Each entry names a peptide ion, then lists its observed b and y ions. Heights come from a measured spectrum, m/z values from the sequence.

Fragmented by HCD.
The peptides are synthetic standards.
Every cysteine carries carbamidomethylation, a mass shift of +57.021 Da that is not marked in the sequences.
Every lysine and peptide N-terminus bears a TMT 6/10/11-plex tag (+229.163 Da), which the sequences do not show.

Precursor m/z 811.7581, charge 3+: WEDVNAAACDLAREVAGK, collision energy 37
376.276/14 y1
416.250/23 b1
433.297/27 y2
480.295/5 y7^2
504.334/36 y3
536.837/100 y8^2
545.292/23 b2
594.351/5 y9^2
603.403/23 y4
660.319/64 b3
709.885/5 y11^2
732.445/18 y5
745.403/9 y12^2
759.387/18 b4
780.922/9 y13^2
837.943/14 y14^2
851.414/5 b13^2
873.430/14 b5
887.478/50 y15^2
915.936/5 b14^2
944.468/14 b6
944.991/14 y16^2
1000.989/5 b16^2
1009.512/18 y17^2
1015.505/14 b7
1072.668/5 y8
1086.542/9 b8
1361.599/9 b10

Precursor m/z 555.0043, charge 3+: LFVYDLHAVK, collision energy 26
342.224/60 y4^2
343.254/3 b1
376.276/26 y1
398.766/91 y5^2
456.279/2 y6^2
475.344/59 y2
490.323/3 b2
537.811/2 y7^2
546.381/100 y3
559.316/63 b7^2
589.391/9 b3
594.834/51 b8^2
644.369/12 b9^2
660.879/3 y9^2
683.440/12 y4
752.454/3 b4
867.481/91 b5
980.565/51 b6

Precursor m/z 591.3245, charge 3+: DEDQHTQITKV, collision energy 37
345.197/12 b1
427.696/31 b5^2
474.240/11 b2
475.344/24 y2
478.220/34 b6^2
542.249/16 b7^2
576.392/69 y3
589.267/100 b3
598.791/4 b8^2
689.476/47 y4
714.388/3 y10^2
717.325/93 b4
817.534/27 y5
854.384/8 b5
918.582/20 y6

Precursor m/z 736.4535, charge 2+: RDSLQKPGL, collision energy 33
286.176/10 y3
386.271/21 b1
501.298/39 b2
588.330/3 b3
593.869/100 b6^2
642.395/6 b7^2
643.434/15 y4
670.906/19 b8^2
701.414/4 b4
829.473/12 b5
971.609/30 y7
1086.636/16 y8
1186.731/5 b6

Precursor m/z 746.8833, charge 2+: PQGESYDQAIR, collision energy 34
175.119/100 y1
288.203/20 y2
455.282/13 b2
487.299/93 y4
641.346/20 b4
728.378/13 b5
852.421/7 y7
891.441/20 b6
1006.468/40 b7
1038.485/7 y9
1134.526/7 b8
1205.564/13 b9

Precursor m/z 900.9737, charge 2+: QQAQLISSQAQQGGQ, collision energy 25
147.076/10 y1
204.098/6 y2
261.119/9 y3
358.229/4 b1
389.178/38 y4
486.287/7 b2
517.237/17 y5
557.324/9 b3
588.274/17 y6
685.383/24 b4
716.332/4 y7
798.467/46 b5
803.364/6 y8
890.396/18 y9
911.551/100 b6
998.583/29 b7
1003.480/4 y10
1085.615/10 b8
1116.564/1 y11
1213.674/23 b9
1284.711/31 b10
1412.770/27 b11
1540.828/3 b12
1654.871/1 b14

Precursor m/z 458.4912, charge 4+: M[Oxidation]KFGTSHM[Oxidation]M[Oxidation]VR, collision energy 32
175.119/16 y1
211.115/2 y3^2
274.187/11 y2
284.633/3 y4^2
353.162/15 y5^2
367.735/9 b2^2
377.206/1 b1
396.678/4 y6^2
421.223/24 y3
421.902/20 b7^3
441.270/19 b3^2
447.202/3 y7^2
469.780/11 b4^2
470.914/13 b8^3
485.586/5 y10^3
519.926/4 b9^3
520.304/29 b5^2
552.949/2 b10^3
563.820/100 b6^2
568.258/33 y4
632.350/14 b7^2
705.317/4 y5
792.349/1 y6

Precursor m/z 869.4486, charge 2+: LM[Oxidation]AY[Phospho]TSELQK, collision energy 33
343.254/100 b1
376.276/82 y1
490.290/31 b2
504.334/46 y2
561.327/8 b3
617.418/44 y3
746.461/17 y4
804.356/8 b4
833.493/30 y5
934.541/22 y6
1121.479/11 b7
1177.570/17 y7
1234.563/9 b8
1248.607/29 y8
1362.621/12 b9
1395.643/11 y9

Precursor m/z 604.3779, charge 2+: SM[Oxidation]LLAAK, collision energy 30
317.202/46 b1
376.276/71 y1
447.313/61 y2
464.238/31 b2
518.350/100 y3
577.322/36 b3
631.434/66 y4
690.406/43 b4
744.518/36 y5
761.443/29 b5
832.480/21 b6
891.553/19 y6

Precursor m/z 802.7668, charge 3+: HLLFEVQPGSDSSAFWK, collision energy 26
297.202/3 b3^2
367.229/3 b1
370.736/6 b4^2
376.276/32 y1
435.258/56 b5^2
480.313/7 b2
484.792/25 b6^2
548.821/28 b7^2
562.355/43 y2
593.397/16 b3
597.348/2 b8^2
625.858/3 b9^2
655.833/100 y10^2
669.374/2 b10^2
709.423/37 y3
719.862/4 y11^2
726.888/6 b11^2
740.466/9 b4
770.404/6 b12^2
780.461/22 y4
813.920/5 b13^2
849.438/9 b14^2
867.493/14 y5
869.508/30 b5
922.973/4 b15^2
954.525/13 y6
968.577/34 b6
1069.552/6 y7
1096.635/71 b7
1156.584/4 y8
1213.605/7 y9
1250.709/17 b9
1310.658/59 y10